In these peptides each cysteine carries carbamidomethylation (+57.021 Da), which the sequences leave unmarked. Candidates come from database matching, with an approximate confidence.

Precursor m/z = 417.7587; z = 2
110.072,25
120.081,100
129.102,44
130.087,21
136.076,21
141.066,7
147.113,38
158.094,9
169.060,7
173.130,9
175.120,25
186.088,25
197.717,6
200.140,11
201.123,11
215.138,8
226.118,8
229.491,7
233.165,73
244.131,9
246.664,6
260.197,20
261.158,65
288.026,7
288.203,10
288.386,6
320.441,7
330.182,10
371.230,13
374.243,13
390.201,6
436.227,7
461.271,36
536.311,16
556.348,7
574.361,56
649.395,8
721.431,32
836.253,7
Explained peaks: 120.081 imm F, 129.102 y1-18, 130.087 y1-17, 147.113 y1, 200.140 y2-18, 201.123 y2-17, 233.165 a2, 261.158 b2, 374.243 b3, 461.271 b4, 556.348 y6-18, 574.361 y6, 721.431 y7
Hits:
#1 LFISVGAK	possible, 45%
#2 IFISLNK	possible, 40%

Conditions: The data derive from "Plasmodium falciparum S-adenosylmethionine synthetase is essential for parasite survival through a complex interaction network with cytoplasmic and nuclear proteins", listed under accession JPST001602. Experimental condition: organism: Plasmodium falciparum; strain: NF54; extract: streptavidin pull-down of biotinylated proteins; method: nanoLC-MS/MS Orbitrap Exploris 480 DDA positive mode. Enzymatic digestion was performed using trypsin. The method of fragmentation was HCD.